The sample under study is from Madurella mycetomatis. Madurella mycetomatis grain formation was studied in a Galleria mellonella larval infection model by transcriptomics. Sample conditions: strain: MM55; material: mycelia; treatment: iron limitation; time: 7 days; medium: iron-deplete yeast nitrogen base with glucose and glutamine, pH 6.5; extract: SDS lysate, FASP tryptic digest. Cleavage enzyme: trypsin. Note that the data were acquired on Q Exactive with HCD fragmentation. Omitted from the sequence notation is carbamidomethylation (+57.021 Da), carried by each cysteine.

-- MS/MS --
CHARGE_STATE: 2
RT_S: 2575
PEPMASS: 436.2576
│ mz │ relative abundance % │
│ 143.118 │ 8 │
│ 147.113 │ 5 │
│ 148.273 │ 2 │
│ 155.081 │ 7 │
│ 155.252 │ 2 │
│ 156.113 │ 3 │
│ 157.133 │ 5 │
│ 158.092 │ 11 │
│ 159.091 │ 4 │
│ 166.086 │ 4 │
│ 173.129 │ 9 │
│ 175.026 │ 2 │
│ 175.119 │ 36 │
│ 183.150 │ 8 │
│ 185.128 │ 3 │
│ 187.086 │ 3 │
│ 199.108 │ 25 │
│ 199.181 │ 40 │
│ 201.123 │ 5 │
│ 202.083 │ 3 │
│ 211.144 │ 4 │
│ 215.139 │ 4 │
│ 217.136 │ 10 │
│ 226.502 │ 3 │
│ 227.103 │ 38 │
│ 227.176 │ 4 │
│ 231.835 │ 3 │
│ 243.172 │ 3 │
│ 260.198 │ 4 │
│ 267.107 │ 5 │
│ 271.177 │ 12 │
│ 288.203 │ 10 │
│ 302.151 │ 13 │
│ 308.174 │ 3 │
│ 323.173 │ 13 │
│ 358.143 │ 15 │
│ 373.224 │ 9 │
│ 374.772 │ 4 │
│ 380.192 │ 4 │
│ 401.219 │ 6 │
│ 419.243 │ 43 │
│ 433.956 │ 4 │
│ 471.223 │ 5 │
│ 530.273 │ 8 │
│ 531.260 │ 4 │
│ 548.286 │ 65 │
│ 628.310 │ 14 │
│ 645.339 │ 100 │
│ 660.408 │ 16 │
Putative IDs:
- LLPEMLR, probability 99%
PTMs: none
Mass error: +1.1 ppm
Matched intensity: 74%
Backbone bonds with an ion: 5 of 6
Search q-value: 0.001
Protein match: Trehalose-6-phosphate synthase (MMYC01_203289, A0A175W9X0)
Residues: 157-163
Species: Madurella mycetomatis
Precursor neutral mass: 870.501 Da
Specificity: one end was not made by the enzyme
Order taken from the database: none
Annotation:
175.119  y1
288.203  y2
419.243  y3
548.286  y4
645.339  y5
323.173  y5(2+)
227.176  b2
158.092  y1-17
271.177  y2-17
530.273  y4-18
531.260  y4-17
628.310  y5-17
199.181  a2
183.150  int LP-28
199.108  int PE-28
211.144  int LP
227.103  int PE
358.143  int PEM
471.223  int LPEM